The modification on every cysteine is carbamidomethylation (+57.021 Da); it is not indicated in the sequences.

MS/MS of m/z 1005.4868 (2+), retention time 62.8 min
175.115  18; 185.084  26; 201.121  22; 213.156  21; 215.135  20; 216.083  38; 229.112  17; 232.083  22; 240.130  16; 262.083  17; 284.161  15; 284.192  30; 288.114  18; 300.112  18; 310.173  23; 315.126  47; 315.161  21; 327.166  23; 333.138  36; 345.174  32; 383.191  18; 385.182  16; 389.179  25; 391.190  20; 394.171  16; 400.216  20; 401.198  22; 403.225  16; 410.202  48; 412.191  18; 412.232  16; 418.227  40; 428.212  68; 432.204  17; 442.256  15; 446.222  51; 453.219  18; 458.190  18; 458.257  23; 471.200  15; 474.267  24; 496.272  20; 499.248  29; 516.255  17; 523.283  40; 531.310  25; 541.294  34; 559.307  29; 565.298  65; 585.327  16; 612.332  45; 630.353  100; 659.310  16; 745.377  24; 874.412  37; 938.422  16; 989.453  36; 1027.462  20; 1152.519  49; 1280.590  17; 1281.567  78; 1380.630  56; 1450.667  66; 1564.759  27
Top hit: TSGSLLAVEYDEN[Deamidated]GVALDR
ID confidence: high, 98%
Chemical formula: C85H136N22O34
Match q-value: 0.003
Organism: Pseudomonas phage
Neutral mass: 2008.959 Da
Matched peaks:
| m/z | ion |
|---|---|
| 630.353 | b(7) |
| 1281.567 | y(11) |
| 428.212 | b(5)-H2O |
| 1380.630 | b(13) |
| 446.222 | b(5) |
| 1152.519 | y(10) |
| 315.126 | b(4)-H2O |
| 612.332 | b(7)-H2O |
| 418.227 | a(5) |
| 874.412 | y(8) |
| 989.453 | y(9) |
| 333.138 | b(4) |
| 541.294 | b(6)-H2O |
| 345.174 | SGSL internal |
| 559.307 | b(6) |
| 1564.759 | y(14) |
| 531.310 | a(6) |
| 745.377 | y(7) |
| 474.267 | y(4) |
| 201.121 | SL internal |
| 403.225 | y(3) |

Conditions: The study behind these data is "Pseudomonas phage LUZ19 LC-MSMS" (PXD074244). Organism(s): Pseudomonas phage LUZ19. The digest was prepared with trypsin. The experiment used impact II as its mass spectrometer.